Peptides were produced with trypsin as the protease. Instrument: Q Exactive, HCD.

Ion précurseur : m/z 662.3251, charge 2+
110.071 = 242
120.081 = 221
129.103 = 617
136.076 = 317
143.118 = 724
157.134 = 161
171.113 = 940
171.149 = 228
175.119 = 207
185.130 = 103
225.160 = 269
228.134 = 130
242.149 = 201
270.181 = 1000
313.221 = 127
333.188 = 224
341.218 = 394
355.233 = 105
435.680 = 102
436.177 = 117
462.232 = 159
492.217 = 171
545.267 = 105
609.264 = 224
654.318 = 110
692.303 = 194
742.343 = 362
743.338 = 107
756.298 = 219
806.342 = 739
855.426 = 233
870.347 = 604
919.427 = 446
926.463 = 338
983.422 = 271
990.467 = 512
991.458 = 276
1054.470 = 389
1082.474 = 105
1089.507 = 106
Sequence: GLVALNM(ox)M(ox)EGTR (prob. 0.99)
PTMs: oxidation on M7 and oxidation on M8; Elemental formula: C53H94N16O19S2; Theoretical neutral mass: 1322.6323 Da; Cleavages seen: 9 of 11; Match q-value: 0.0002; Order not shown by the fragments: G1-L2, G10-T11
Fragment annotation:
110.071 = 242 <none>
120.081 = 221 <none>
129.103 = 617 <none>
136.076 = 317 <none>
143.118 = 724 <a2>
157.134 = 161 <AL-CO internal>
171.113 = 940 <b2>
171.149 = 228 <none>
175.119 = 207 <y1>
185.130 = 103 <AL internal>
225.160 = 269 <none>
228.134 = 130 <LN internal>
242.149 = 201 <none>
270.181 = 1000 <b3>
313.221 = 127 <a4>
333.188 = 224 <y3>
341.218 = 394 <b4>
355.233 = 105 <none>
435.680 = 102 <y7++>
436.177 = 117 <none>
462.232 = 159 <y4>
492.217 = 171 <y8++>
545.267 = 105 <y5-CH4SO>
609.264 = 224 <y5>
654.318 = 110 <none>
692.303 = 194 <y6-CH4SO>
742.343 = 362 <none>
743.338 = 107 <none>
756.298 = 219 <y6>
806.342 = 739 <y7-CH4SO>
855.426 = 233 <none>
870.347 = 604 <y7>
919.427 = 446 <y8-CH4SO>
926.463 = 338 <none>
983.422 = 271 <y8>
990.467 = 512 <y9-CH4SO>
991.458 = 276 <b9>
1054.470 = 389 <y9>
1082.474 = 105 <none>
1089.507 = 106 <none>